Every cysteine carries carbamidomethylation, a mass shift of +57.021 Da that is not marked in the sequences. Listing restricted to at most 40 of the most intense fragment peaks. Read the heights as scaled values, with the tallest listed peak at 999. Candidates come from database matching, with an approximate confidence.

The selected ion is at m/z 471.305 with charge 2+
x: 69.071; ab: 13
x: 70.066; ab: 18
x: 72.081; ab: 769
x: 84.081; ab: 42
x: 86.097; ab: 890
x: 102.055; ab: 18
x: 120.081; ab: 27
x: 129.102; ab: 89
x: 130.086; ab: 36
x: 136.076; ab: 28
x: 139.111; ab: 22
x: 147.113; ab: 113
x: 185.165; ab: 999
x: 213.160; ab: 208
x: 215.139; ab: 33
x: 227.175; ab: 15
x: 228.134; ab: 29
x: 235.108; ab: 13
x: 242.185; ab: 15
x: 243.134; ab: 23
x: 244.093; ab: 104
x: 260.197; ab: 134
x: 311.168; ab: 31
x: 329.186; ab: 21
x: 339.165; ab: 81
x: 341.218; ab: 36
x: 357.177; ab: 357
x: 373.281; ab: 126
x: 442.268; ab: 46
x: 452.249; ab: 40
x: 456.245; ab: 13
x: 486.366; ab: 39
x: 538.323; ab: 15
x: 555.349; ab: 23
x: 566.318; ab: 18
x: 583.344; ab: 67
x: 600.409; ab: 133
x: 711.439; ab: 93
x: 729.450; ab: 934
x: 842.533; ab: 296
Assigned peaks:
| m/z | ion |
|---|---|
| 147.113 | y1 +K |
| 260.197 | y2 +L |
| 373.281 | y3 +I |
| 486.366 | y4 +I |
| 600.409 | y5 +N |
| 729.450 | y6 +E |
| 842.533 | y7 +I |
| 213.160 | b2 +VI |
| 456.245 | b4 +EN |
| 129.102 | y1-H2O |
| 130.086 | y1-NH3 |
| 242.185 | y2-H2O |
| 711.439 | y6-H2O |
| 185.165 | a2 |
| 215.139 | int. IE-CO |
| 227.175 | int. II |
| 228.134 | int. NI |
| 243.134 | int. IE |
| 244.093 | int. EN |
| 339.165 | int. IEN-H2O |
| 341.218 | int. NII |
| 357.177 | int. IEN |
| 72.081 | immonium V |
| 84.081 | immonium K-NH3 |
| 86.097 | immonium L/I |
| 102.055 | immonium E |
Ranked matches:
1. VIENIILK | 50%
2. VIENLILK | 50%
Precursor neutral mass: 940.595 Da

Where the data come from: The biological source of the sample is Flavobacterium johnsoniae. Experimental condition: strain: CJ1827 (streptomycin-resistant derivative of ATCC 17061); material: cell lysate; medium: Casitone Yeast Extract (CYE); extract: anti-GFP co-immunoprecipitation after DSSO cross-linking. Enzyme: trypsin. The peptides were measured on Q Exactive Plus. The software merged each recognised isotope cluster into one peak at charge 1.